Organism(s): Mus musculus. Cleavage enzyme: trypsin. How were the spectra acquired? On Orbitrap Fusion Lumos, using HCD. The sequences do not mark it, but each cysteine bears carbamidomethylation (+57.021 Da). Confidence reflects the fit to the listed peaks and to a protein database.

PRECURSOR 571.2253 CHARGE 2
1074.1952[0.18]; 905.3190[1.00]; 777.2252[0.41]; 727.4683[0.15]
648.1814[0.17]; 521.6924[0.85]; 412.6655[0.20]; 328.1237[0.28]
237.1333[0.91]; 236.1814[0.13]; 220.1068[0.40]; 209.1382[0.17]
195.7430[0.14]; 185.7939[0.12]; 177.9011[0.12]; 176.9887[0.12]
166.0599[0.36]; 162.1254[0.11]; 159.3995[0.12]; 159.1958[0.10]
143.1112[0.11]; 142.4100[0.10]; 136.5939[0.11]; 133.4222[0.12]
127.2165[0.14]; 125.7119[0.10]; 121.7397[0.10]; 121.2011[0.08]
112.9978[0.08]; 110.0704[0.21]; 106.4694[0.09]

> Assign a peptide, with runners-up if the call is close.
VHKECCHGD (99%)

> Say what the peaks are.
328.12: y3 +HGD | 648.18: y5 +CC | 777.23: y6 +E | 905.32: y7 +K | 521.69: y8^2 +H | 237.13: b2 +VH | 209.14: a2 | 110.07: H immonium